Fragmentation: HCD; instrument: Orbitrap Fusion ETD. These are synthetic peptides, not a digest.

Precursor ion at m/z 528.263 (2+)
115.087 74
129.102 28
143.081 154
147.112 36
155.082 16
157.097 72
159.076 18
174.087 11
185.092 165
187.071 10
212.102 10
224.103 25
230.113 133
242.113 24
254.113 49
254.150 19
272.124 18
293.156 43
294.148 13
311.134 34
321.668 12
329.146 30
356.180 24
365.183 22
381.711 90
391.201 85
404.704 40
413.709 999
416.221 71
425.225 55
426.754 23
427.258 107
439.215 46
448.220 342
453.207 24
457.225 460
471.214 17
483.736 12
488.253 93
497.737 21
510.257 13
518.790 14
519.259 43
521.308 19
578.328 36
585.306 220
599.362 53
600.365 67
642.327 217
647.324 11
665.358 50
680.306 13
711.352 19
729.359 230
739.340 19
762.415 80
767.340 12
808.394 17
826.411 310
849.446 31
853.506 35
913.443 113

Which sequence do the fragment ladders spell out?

Precursor at m/z 528.263 and 2+, hence neutral mass 1054.511 Da.

The y series goes from the C-terminus, and its starting value is water plus a proton (19.018):
y1 147.112: +128.094 = K
y2 294.148: +147.036 = M(+15.99)
y3 391.201: +97.053 = P
y4 488.253: +97.052 = P
y5 585.306: +97.053 = P
y6 642.327: +57.021 = G
y7 729.359: +87.032 = S
y8 826.411: +97.052 = P
y9 913.443: +87.032 = S
From: last y ion; to: whole peptide (MH+); difference: 142.08 = possibly A + A

b ions, from the N-terminus, starting at a proton (1.007):
b2 143.081: +142.074 = possibly A + A
b3 230.113: +87.032 = S
b? 471.214: +241.101 = residues left unassigned

Sequence with mass gaps: [142.074 Da]SPSGPPPM[Oxidation]K.

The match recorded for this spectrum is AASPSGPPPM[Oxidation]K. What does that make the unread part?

AA accounts for the 142.074 gap (calc. 142.074).
The peptide's calculated mass is 1054.512 Da.

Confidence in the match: 0.99
Matched peaks:
y1	147.112
y2	294.148
y3	391.201
y4	488.253
y5	585.306
y5++	293.156
y6	642.327
y6++	321.668
y7	729.359
y7++	365.183
y8	826.411
y8++	413.709
y9	913.443
y9++	457.225
b2	143.081
b3	230.113
b6	471.214
y1-H2O	129.102
y5-CH4SO	521.308
y6-CH4SO	578.328
y7-CH4SO	665.358
y7-H2O	711.352
y7-H2O++	356.180
y8-CH4SO	762.415
y8-H2O	808.394
y8-CH4SO++	381.711
y8-H2O++	404.704
y9-CH4SO	849.446
y9-CH4SO++	425.225
y9-H2O++	448.220
y10-H2O++	483.736
b3-H2O	212.102
b6-H2O	453.207
a2	115.087
precursor-H2O++	519.259
internal GP	155.082
internal SP-CO	157.097
internal AS	159.076
internal SP	185.092
internal PSG-H2O	224.103
internal PSG	242.113
internal SPS-H2O	254.113
internal SPS	272.124
internal SPSG	329.146